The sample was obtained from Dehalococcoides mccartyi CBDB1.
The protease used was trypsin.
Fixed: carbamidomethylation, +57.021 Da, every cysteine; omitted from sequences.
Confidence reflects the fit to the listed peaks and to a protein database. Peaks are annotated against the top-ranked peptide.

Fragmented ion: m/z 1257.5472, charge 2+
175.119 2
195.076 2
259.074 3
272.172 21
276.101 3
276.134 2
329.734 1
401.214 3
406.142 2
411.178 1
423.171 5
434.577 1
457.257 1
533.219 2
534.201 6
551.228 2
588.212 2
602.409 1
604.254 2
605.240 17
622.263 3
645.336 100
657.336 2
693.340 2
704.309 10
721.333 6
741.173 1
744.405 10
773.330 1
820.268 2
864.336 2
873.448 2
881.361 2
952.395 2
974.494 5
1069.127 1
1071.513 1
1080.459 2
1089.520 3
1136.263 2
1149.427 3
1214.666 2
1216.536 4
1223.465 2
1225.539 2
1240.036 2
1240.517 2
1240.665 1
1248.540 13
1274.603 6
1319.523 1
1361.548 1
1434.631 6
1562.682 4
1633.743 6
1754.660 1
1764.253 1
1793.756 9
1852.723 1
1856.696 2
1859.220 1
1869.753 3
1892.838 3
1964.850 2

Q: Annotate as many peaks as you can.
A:
mz,ion
175.12,y1 +R
272.17,y2 +P
401.21,y3 +E
645.34,y5 +PF
744.41,y6 +V
873.45,y7 +E
974.49,y8 +T
1089.52,y9 +D
1274.60,y11 +GQ
1434.63,y12 +C
1562.68,y13 +Q
1793.76,y15 +CA
1892.84,y16 +V
276.10,b2 +QM[Oxidation]
423.17,b3 +F
551.23,b4 +Q
622.26,b5 +A
721.33,b6 +V
881.36,b7 +C
952.40,b8 +A
1080.46,b9 +Q
1869.75,b16
1071.51,y9-H2O
773.33,y13-NH3 2+
259.07,b2-NH3
406.14,b3-NH3
533.22,b4-H2O
534.20,b4-NH3
604.25,b5-H2O
605.24,b5-NH3
657.34,b6-CH4SO
704.31,b6-NH3
864.34,b7-NH3
1223.47,b10-NH3
1852.72,b16-NH3
693.34,a6
1225.54,parent-CH4SO 2+
1248.54,parent-H2O 2+
276.13,int. FQ

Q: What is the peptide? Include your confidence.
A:
#1 QM[Oxidation]FQAVCAQCGQDTEVPFEPR (prob. 99%)

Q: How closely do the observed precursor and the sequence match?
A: The computed m/z is 1257.5460; the error is therefore +1.0 ppm.

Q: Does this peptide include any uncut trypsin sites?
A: No missed cleavages.